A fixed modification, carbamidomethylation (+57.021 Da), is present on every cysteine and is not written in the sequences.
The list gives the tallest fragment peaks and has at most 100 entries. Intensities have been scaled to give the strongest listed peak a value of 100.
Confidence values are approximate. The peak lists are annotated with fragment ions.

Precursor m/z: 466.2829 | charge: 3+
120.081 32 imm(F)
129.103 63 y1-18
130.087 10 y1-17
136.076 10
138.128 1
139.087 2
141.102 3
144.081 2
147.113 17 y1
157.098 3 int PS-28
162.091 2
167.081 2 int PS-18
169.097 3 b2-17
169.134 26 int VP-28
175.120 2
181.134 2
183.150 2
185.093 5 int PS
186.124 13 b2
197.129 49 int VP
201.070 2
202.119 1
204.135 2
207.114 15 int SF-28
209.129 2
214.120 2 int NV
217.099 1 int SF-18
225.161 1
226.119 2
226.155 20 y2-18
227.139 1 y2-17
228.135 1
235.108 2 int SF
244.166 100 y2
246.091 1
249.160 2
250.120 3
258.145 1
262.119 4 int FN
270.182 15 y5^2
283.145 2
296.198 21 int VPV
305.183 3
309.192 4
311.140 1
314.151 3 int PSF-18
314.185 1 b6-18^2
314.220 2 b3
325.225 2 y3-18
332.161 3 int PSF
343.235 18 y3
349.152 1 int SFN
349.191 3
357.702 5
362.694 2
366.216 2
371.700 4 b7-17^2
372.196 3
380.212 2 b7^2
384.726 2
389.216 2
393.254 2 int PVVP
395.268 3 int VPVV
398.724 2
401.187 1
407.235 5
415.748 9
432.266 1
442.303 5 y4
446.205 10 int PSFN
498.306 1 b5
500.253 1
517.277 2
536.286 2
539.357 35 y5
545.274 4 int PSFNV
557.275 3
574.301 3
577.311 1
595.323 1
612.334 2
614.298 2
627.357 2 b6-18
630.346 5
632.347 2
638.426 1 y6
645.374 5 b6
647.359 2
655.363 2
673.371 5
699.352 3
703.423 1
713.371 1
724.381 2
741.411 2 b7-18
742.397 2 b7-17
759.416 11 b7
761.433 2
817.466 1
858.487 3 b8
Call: GKKPSFNVPVVPK (99%)
Formula: C66H109N17O16
Monoisotopic mass: 1395.8238 Da
Mass error: +2.2 ppm
Backbone bonds with an ion: 10 of 12
Residues the ladder does not order: G1-K2, P4-S5

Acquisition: Recorded for this sample: organism: Clostridium kluyveri-dominated enrichment culture; material: cell pellet; medium: mineral medium. Protease: trypsin. MS/MS on Q Exactive, fragmentation by HCD.